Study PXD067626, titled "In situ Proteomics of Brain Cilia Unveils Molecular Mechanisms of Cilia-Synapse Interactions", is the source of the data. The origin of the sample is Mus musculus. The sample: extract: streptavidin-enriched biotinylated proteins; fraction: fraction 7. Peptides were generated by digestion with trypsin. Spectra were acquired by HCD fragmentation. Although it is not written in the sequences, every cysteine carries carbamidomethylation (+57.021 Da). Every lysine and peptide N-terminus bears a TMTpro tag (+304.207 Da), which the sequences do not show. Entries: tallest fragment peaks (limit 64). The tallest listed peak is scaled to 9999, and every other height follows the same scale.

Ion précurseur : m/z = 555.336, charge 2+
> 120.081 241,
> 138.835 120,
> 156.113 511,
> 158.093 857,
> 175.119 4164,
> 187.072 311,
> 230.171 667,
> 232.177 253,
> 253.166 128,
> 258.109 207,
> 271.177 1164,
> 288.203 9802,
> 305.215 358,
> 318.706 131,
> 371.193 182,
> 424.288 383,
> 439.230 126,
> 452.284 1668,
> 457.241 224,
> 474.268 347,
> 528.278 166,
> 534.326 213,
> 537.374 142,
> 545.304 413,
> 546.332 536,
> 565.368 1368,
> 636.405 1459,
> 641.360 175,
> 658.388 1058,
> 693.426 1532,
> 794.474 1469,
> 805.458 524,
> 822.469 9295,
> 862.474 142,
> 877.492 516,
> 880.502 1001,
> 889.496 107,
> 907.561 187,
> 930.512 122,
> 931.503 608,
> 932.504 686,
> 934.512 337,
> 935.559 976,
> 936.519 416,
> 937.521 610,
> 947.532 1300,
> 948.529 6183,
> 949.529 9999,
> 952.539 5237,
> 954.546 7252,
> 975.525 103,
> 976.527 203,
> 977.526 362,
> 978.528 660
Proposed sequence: FLAGEIR
Match probability: 0.99
Not ruled out: none
Chemical formula: C45[13C]7H85N11[15N]2O13 | Matched intensity: 50% | Backbone bonds with an ion: 6 of 6 | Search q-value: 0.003 | Species: Mus musculus | Observed mass: 1108.657 Da | Order not fixed by the main ion series: none
Fragment matches:
> 120.081 241 <imm(F)>,
> 138.835 120 <?>,
> 156.113 511 <?>,
> 158.093 857 <y1-17>,
> 175.119 4164 <y1>,
> 187.072 311 <internal GE>,
> 230.171 667 <?>,
> 232.177 253 <?>,
> 253.166 128 <?>,
> 258.109 207 <internal AGE>,
> 271.177 1164 <y2-17>,
> 288.203 9802 <y2>,
> 305.215 358 <intact tag>,
> 318.706 131 <?>,
> 371.193 182 <internal LAGE>,
> 424.288 383 <a1>,
> 439.230 126 <?>,
> 452.284 1668 <b1>,
> 457.241 224 <y4-17>,
> 474.268 347 <y4>,
> 528.278 166 <y5-17>,
> 534.326 213 <?>,
> 537.374 142 <a2>,
> 545.304 413 <y5>,
> 546.332 536 <precursor-18^2>,
> 565.368 1368 <b2>,
> 636.405 1459 <b3>,
> 641.360 175 <y6-17>,
> 658.388 1058 <y6>,
> 693.426 1532 <b4>,
> 794.474 1469 <a5>,
> 805.458 524 <?>,
> 822.469 9295 <b5>,
> 862.474 142 <?>,
> 877.492 516 <?>,
> 880.502 1001 <?>,
> 889.496 107 <?>,
> 907.561 187 <a6>,
> 930.512 122 <?>,
> 931.503 608 <?>,
> 932.504 686 <?>,
> 934.512 337 <?>,
> 935.559 976 <b6>,
> 936.519 416 <?>,
> 937.521 610 <?>,
> 947.532 1300 <?>,
> 948.529 6183 <?>,
> 949.529 9999 <?>,
> 952.539 5237 <?>,
> 954.546 7252 <?>,
> 975.525 103 <?>,
> 976.527 203 <?>,
> 977.526 362 <?>,
> 978.528 660 <?>